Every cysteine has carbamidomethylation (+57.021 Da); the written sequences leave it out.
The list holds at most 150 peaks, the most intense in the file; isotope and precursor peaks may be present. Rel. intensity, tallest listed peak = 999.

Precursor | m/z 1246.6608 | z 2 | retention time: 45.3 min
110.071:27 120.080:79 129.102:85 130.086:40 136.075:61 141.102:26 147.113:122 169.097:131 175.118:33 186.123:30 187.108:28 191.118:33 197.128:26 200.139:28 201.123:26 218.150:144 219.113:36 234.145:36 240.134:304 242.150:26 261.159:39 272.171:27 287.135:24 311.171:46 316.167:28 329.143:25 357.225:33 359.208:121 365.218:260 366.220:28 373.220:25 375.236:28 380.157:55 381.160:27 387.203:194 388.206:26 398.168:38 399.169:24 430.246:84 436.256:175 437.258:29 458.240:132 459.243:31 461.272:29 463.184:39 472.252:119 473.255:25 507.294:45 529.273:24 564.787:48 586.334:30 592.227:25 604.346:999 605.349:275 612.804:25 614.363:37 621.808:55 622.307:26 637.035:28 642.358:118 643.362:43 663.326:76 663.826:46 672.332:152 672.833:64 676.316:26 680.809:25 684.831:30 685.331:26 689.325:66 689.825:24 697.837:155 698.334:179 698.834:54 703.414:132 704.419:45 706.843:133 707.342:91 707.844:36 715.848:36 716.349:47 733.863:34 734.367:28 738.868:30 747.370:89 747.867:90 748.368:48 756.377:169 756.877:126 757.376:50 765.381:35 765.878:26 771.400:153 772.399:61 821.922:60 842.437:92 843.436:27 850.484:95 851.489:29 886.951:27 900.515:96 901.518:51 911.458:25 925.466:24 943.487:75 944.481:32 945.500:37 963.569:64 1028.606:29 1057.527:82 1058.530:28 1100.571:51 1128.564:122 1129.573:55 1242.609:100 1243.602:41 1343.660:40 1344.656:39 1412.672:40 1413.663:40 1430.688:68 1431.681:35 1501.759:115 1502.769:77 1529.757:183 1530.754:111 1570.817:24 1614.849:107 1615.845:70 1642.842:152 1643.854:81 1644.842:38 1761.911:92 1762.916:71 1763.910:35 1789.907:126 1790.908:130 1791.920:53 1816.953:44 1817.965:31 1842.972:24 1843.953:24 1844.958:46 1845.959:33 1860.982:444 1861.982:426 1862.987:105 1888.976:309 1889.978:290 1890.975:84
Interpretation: TVRDAVEATNANTSVIFVPAAFAK (99%)
Modifications: none
Chemical formula: C111H178N30O35
Monoisotopic mass: 2491.3071 Da
Share of listed intensity explained: 80%
Cleavages seen: 21 of 23
Source protein: Succinate--CoA ligase [ADP-forming] subunit alpha (sucD, A0A0H5B3L8)
Location: 56-79
Cleavage: one end was not made by the enzyme
Stretches of unproven order: T1-V2, A5-V6
Labelled peaks: imm(F) (120.080), y_1-H2O (129.102), y_1-NH3 (130.086), internal-PA-CO (141.102), y_1 (147.113), internal-PA (169.097), internal-SV (187.108), internal-AF-CO (191.118), internal-VP (197.128), y_2-H2O (200.139), b_2 (201.123), y_2 (218.150), internal-AF (219.113), internal-PAA (240.134), internal-IF (261.159), internal-ATN (287.135), b_3 (357.225), y_3 (365.218), y_3 M+1 (366.220), internal-PAAF (387.203), internal-PAAF M+1 (388.206), y_4 (436.256), y_4 M+1 (437.258), internal-PAAFA (458.240), internal-PAAFA M+1 (459.243), b_4 (472.252), b_4 M+1 (473.255), y_5 (507.294), y_6 (604.346), y_6 M+1 (605.349), b_12-H2O^2 (612.804), a_6 (614.363), b_12^2 (621.808), b_12^2 M+1 (622.307), b_6 (642.358), b_6 M+1 (643.362), b_13-H2O^2 (663.326), b_13-H2O^2 M+1 (663.826), b_13^2 (672.332), b_13^2 M+1 (672.833), y_7 (703.414), y_7 M+1 (704.419), b_14-H2O^2 (706.843), b_14-H2O^2 M+1 (707.342), b_14-H2O^2 M+2 (707.844), b_14^2 (715.848), b_14^2 M+1 (716.349), b_15-H2O^2 (756.377), b_15-H2O^2 M+1 (756.877), b_15-H2O^2 M+2 (757.376), b_15^2 (765.381), b_15^2 M+1 (765.878), b_7 (771.400), b_7 M+1 (772.399), b_16^2 (821.922), b_8 (842.437), b_8 M+1 (843.436), y_8 (850.484), y_8 M+1 (851.489), b_17-NH3^2 (886.951), b_9 (943.487), y_9 (963.569), b_10 (1057.527), b_10 M+1 (1058.530), a_11 (1100.571), b_11 (1128.564), b_11 M+1 (1129.573), b_12 (1242.609), b_12 M+1 (1243.602), b_13 (1343.660), b_13 M+1 (1344.656), b_14-H2O (1412.672), b_14-H2O M+1 (1413.663), b_14 (1430.688), b_14 M+1 (1431.681), a_15 (1501.759), a_15 M+1 (1502.769), b_15 (1529.757), b_15 M+1 (1530.754), a_16 (1614.849), a_16 M+1 (1615.845), b_16 (1642.842), b_16 M+1 (1643.854), a_17 (1761.911), a_17 M+1 (1762.916), a_17 M+2 (1763.910), b_17 (1789.907), b_17 M+1 (1790.908), b_17 M+2 (1791.920), a_18 (1860.982), a_18 M+1 (1861.982), a_18 M+2 (1862.987), b_18 (1888.976), b_18 M+1 (1889.978), b_18 M+2 (1890.975)

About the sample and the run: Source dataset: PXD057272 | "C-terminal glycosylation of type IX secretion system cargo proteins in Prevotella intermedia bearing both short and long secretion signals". The origin of the sample is Prevotella intermedia ATCC 25611 = DSM 20706. Experimental condition: strain: ATCC 25611; medium: brain-heart infusion and tryptic soy broth with hemin, vitamin K and cysteine; time: 24 h growth. The enzyme used for digestion was trypsin. The experiment used Orbitrap Fusion Lumos as its mass spectrometer.